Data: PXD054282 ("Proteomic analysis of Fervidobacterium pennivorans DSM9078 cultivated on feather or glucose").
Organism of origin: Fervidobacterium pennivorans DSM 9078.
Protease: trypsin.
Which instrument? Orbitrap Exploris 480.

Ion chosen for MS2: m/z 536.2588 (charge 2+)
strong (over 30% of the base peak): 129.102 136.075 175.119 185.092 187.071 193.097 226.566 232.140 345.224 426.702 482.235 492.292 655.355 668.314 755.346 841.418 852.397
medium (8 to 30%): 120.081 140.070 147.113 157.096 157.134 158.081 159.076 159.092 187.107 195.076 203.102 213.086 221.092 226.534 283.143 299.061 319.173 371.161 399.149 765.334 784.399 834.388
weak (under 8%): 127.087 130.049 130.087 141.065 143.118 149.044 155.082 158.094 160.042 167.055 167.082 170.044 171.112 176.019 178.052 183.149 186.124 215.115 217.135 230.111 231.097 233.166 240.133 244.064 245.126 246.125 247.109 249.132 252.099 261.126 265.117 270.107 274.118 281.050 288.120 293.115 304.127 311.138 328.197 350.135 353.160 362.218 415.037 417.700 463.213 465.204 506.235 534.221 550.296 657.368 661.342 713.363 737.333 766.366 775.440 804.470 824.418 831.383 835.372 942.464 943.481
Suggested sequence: ETGEYFIGR
ID confidence: 0.99
Elemental formula: C48H70N12O16; Monoisotopic mass: 1070.5033 Da; Mass error: -0.2 ppm; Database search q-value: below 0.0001; Protein: Glutamine synthetase, type I (Ferpe_1870, H9UEH6); Position in protein: 160-168; Protein's organism: Fervidobacterium pennivorans; Measured neutral mass: 1070.503 Da; Cleavage: one end was not made by the enzyme
Annotated peaks: 175.12 y1+; 232.14 y2+; 345.22 y3+; 492.29 y4+; 655.36 y5+; 784.40 y6+; 841.42 y7+; 942.46 y8+; 231.10 b2+; 288.12 b3+; 158.09 y1-NH3+; 215.12 y2-NH3+; 328.20 y3-NH3+; 213.09 b2-H2O+; 270.11 b3-H2O+; 399.15 b4-H2O+; 203.10 a2+; 350.14 int GEY; 120.08 Imm-F; 136.08 Imm-Y